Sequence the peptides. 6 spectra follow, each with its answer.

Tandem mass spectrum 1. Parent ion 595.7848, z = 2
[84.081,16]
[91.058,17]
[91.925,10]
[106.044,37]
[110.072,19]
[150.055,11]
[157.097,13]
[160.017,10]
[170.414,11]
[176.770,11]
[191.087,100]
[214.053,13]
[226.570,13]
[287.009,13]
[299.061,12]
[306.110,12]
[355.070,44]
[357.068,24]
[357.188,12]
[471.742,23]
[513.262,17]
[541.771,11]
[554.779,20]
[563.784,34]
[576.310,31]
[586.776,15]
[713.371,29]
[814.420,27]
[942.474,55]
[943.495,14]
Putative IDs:
#1 TM(+15.99)GATHTVNSR (99%)
Mods: oxidation on M2
Molecular formula: C46H79N17O18S
Backbone bonds with an ion: 5 of 10
Species: Streptomyces rimosus
Observed mass: 1189.555 Da
Peak identities:
- 942.474: y9
- 563.784: precursor-CH4SO++
- 576.310: y5
- 713.371: y6
- 814.420: y7
- 471.742: y9++
- 110.072: immonium H
- 586.776: precursor-H2O++
- 306.110: b3
- 357.188: y6++

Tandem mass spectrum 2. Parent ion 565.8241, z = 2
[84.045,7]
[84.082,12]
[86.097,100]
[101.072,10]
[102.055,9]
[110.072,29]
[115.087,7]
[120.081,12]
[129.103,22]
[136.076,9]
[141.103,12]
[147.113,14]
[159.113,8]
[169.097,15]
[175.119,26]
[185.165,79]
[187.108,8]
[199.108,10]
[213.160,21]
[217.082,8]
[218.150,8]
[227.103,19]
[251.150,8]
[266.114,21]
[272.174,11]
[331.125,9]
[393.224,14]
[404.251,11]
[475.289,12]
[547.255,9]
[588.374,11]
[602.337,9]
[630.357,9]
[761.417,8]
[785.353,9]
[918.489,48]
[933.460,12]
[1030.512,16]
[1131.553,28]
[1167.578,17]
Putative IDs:
#1 LVSNELASVAK (99%)
Mods: none
Molecular formula: C49H87N13O17
Backbone bonds with an ion: 6 of 10
Species: Streptomyces rimosus
Observed mass: 1129.634 Da
Peak identities:
- 86.097: immonium L/I
- 185.165: a2
- 918.489: y9
- 129.103: y1-H2O
- 213.160: b2
- 169.097: internal VS-H2O
- 147.113: y1
- 84.082: immonium K-NH3
- 475.289: y5
- 588.374: y6
- 404.251: y4
- 331.125: internal SNE
- 102.055: immonium E
- 218.150: y2
- 159.113: internal VS-CO
- 187.108: internal VS
- 84.045: immonium E-H2O

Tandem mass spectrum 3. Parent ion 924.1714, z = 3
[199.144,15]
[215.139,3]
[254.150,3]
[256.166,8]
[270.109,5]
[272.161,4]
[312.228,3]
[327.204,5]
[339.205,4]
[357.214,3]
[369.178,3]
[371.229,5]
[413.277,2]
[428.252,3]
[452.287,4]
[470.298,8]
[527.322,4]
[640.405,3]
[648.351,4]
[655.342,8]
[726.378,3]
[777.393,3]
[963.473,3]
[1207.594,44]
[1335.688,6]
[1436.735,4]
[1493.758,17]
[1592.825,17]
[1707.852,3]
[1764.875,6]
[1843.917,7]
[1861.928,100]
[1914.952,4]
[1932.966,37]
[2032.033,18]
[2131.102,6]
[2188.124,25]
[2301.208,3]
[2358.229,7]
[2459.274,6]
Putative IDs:
#1 VVITGIGVVAPGDVGTKPFWEMLTAGR (99%)
Mods: none
Molecular formula: C127H204N32O35S
Backbone bonds with an ion: 19 of 26
Species: Streptomyces rimosus
Observed mass: 2769.492 Da
Peak identities:
- 1861.928: y17
- 1207.594: y10
- 1932.966: y18
- 2188.124: y21
- 2032.033: y19
- 1592.825: y14
- 1493.758: y13
- 199.144: b2
- 256.166: internal GVV
- 470.298: b5
- 2358.229: y23
- 1843.917: y17-H2O
- 1335.688: y11
- 1764.875: y16
- 2459.274: y24
- 2131.102: y20
- 371.229: internal VITG
- 327.204: internal TKP
- 270.109: internal PGD
- 272.161: internal ITG
- 452.287: b5-H2O
- 1914.952: y18-H2O
- 1436.735: y12
- 648.351: y6
- 312.228: b3
- 215.139: internal IT
- 963.473: y8
- 2301.208: y22
- 369.178: internal PGDV
- 254.150: internal ITG-H2O
- 640.405: b7
- 777.393: y7
- 1707.852: y15
- 413.277: b4

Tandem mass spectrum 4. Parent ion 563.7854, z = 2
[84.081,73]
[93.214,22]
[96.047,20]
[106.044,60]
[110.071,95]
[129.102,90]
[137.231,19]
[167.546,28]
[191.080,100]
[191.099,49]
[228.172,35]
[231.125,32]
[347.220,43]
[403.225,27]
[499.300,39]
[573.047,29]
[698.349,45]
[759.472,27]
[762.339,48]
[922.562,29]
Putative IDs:
#1 VKHPM(+15.99)DAGQK (90%)
Mods: oxidation on M5
Molecular formula: C47H79N15O15S
Backbone bonds with an ion: 3 of 9
Species: Streptomyces rimosus
Observed mass: 1125.556 Da
Peak identities:
- 110.071: immonium H
- 129.102: y1-H2O
- 84.081: immonium K-NH3
- 762.339: y7
- 698.349: y7-CH4SO
- 347.220: b3-H2O
- 228.172: b2
- 403.225: y4

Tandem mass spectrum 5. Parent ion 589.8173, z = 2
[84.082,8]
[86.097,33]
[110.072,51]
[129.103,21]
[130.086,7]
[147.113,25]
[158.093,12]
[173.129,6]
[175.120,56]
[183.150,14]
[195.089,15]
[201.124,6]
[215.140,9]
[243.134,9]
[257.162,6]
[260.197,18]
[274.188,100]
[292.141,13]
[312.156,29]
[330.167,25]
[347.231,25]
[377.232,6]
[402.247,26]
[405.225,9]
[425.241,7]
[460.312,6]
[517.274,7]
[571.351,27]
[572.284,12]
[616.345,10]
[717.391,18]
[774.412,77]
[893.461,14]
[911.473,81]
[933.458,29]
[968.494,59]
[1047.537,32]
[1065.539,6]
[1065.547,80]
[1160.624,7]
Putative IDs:
#1 LPGHGTVDQVR (99%)
Mods: none
Molecular formula: C50H83N17O16
Backbone bonds with an ion: 10 of 10
Species: Streptomyces rimosus
Observed mass: 1177.620 Da
Peak identities:
- 274.188: y2
- 911.473: y8
- 1065.547: y10
- 774.412: y7
- 968.494: y9
- 175.120: y1
- 110.072: immonium H
- 86.097: immonium L/I
- 1047.537: y10-H2O
- 402.247: y3
- 717.391: y6
- 195.089: internal GH
- 183.150: a2
- 893.461: y8-H2O
- 292.141: internal PGH
- 158.093: y1-NH3
- 616.345: y5
- 405.225: b4
- 517.274: y4
- 201.124: internal TV
- 377.232: a4
- 257.162: y2-NH3
- 173.129: internal TV-CO

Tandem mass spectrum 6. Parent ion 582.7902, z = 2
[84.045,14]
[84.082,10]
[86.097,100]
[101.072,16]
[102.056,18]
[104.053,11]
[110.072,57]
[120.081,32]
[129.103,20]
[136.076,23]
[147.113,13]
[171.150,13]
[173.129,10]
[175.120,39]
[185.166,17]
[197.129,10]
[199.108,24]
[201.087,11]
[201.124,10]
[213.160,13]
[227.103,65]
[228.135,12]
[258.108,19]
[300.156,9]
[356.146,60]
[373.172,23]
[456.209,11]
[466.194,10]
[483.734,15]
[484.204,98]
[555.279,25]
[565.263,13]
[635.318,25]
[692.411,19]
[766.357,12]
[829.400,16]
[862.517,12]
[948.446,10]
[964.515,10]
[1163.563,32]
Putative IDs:
#1 EAVVMPFTDR (99%)
Mods: none
Molecular formula: C51H81N13O16S
Backbone bonds with an ion: 5 of 9
Species: Streptomyces rimosus
Observed mass: 1163.566 Da
Peak identities:
- 175.120: y1
- 120.081: immonium F
- 635.318: y5
- 102.056: a1
- 84.045: immonium E-H2O
- 766.357: y6
- 201.087: b2
- 104.053: immonium M
- 300.156: b3

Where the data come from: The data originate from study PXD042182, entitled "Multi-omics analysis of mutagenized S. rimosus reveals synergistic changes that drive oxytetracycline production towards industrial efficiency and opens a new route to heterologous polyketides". Organism(s): Streptomyces rimosus subsp. rimosus. Proteolytic enzyme: trypsin. Acquisition instrument: Q Exactive HF. Peaks come from MaxQuant's processed lists, in which most multiply charged fragments are given as 1+.